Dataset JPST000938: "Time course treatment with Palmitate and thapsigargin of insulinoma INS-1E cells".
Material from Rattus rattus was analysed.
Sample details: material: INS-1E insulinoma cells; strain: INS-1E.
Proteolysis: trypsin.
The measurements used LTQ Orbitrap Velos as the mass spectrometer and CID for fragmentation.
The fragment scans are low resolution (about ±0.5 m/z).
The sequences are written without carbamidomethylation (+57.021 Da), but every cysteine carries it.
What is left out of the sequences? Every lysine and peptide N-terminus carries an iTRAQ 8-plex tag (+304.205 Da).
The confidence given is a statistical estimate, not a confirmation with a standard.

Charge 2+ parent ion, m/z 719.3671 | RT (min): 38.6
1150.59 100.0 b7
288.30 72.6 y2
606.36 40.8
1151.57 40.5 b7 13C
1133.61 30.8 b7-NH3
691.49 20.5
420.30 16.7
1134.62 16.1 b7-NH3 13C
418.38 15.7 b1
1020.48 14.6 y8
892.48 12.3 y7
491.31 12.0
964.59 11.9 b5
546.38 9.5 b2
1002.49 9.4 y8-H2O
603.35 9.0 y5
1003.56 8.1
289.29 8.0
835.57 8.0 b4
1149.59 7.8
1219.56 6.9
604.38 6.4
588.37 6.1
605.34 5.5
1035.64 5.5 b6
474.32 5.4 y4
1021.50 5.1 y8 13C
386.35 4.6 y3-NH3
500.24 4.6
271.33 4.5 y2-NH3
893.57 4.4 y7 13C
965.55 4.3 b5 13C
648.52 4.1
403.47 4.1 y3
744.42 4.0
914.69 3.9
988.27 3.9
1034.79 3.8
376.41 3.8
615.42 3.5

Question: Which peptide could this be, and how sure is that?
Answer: LQCEEADLR
Estimated probability: 0.99

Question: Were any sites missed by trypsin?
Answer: None.

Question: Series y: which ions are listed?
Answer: y2, y3, y4, y5, y7 and y8.